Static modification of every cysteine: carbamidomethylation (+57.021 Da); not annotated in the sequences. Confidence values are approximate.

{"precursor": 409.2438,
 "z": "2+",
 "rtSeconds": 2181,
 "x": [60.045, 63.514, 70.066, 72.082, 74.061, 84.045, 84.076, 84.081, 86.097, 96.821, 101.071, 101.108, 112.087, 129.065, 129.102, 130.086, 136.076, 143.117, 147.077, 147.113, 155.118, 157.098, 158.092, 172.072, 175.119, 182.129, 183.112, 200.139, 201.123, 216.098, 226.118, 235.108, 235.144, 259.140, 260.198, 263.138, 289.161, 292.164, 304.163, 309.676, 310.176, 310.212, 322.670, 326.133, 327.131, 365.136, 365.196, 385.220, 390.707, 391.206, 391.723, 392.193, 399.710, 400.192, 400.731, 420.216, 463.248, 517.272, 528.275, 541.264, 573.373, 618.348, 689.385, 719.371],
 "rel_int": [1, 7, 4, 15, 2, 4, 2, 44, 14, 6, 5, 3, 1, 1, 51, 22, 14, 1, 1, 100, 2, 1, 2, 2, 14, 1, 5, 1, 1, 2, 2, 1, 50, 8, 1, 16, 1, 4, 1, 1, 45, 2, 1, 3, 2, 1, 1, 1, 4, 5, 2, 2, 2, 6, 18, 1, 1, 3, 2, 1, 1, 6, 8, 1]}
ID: KATEQLK - 90%
Formula: C35H64N10O12
Monoisotopic mass: 816.4705 Da
Precursor error: +3.1 ppm
Cleavages seen: 4 of 6
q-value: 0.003
Measured neutral mass: 816.473 Da
Order not fixed by the main ion series: T3-Q5
Labelled peaks:
| m/z | ion |
|---|---|
| 147.113 | y1 |
| 129.102 | y1-H2O |
| 84.081 | imm. K-NH3 |
| 130.086 | y1-NH3 |
| 400.731 | precursor-NH3^2 |
| 86.097 | imm. L/I |
| 689.385 | y6 |
| 618.348 | y5 |
| 183.112 | b2-NH3 |
| 101.071 | imm. Q |
| 84.045 | imm. E-H2O |
| 101.108 | a1 |
| 74.061 | imm. T |
| 182.129 | b2-H2O |
| 260.198 | y2 |
| 541.264 | b5-NH3 |
| 309.676 | y5^2 |
| 200.139 | b2 |

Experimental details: Sample details: organism: Synechococcus; treatment: uninfected. The digesting enzyme was trypsin. Which instrument and fragmentation? Q Exactive and HCD.